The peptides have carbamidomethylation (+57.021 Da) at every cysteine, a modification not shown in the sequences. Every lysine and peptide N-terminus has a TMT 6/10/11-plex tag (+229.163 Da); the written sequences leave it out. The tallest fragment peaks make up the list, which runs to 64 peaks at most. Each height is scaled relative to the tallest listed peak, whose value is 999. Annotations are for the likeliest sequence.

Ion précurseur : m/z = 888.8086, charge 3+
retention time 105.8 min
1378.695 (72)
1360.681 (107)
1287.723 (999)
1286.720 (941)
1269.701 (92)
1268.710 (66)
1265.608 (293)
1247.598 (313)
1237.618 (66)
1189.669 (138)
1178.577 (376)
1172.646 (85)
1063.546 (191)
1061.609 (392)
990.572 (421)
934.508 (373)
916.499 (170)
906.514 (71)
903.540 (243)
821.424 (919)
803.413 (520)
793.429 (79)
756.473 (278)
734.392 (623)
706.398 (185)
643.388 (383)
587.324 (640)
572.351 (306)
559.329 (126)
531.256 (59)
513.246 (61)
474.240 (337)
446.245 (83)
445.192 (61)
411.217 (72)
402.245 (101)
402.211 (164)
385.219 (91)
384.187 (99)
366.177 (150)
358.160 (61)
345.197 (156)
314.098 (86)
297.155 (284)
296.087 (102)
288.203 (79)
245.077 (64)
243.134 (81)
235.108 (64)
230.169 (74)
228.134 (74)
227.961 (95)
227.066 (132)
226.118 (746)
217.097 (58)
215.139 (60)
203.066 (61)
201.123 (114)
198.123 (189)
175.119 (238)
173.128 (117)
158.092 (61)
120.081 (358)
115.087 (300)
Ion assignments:
175.12,y1
288.20,y2
402.25,y3
572.35,y5
643.39,y6
756.47,y7
903.54,y8
990.57,y9
1061.61,y10
1189.67,y11
1286.72,y12
345.20,b1
474.24,b2
587.32,b3
734.39,b4
821.42,b5
934.51,b6
1063.55,b7
1178.58,b8
1265.61,b9
1378.70,b10
158.09,y1-NH3
385.22,y3-NH3
1172.65,y11-NH3
1268.71,y12-H2O
1269.70,y12-NH3
803.41,b5-H2O
916.50,b6-H2O
1247.60,b9-H2O
1360.68,b10-H2O
446.25,a2
559.33,a3
706.40,a4
793.43,a5
906.51,a6
1237.62,a9
173.13,int. SL-CO
198.12,int. PQ-CO
201.12,int. SL
203.07,int. DS
215.14,int. EL-CO
217.10,int. FS-H2O
226.12,int. PQ
227.07,int. ED-H2O
228.13,int. LN
235.11,int. FS
243.13,int. EL
245.08,int. ED
297.16,int. PQA
358.16,int. LED
384.19,int. PQAS
445.19,int. SLED
531.26,int. PQASF
120.08,imm F
230.17,intact tag
1287.72,y12 isotope
Best candidate: DELFSLEDSLPQASFIAGLNLR
Certainty: 0.99
Next best: nothing close
Modifications: only the fixed ones | Monoisotopic mass: 2663.4009 Da | Precursor error: +1.1 ppm | Share of listed intensity explained: 93% | Species: Drosophila melanogaster | Stretches of unproven order: G18-L19

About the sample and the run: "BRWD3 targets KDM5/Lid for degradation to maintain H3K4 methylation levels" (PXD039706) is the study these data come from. Organism(s): Drosophila melanogaster. Conditions of this sample: material: embryos; time: 18-24 h after egg laying; extract: anti-HA immunoprecipitation; mixed conditions: BRWD3-HA IP and Oregon-R control IP, 3 replicates each. Enzyme: trypsin. The measurements used Orbitrap Fusion as the mass spectrometer and HCD for fragmentation.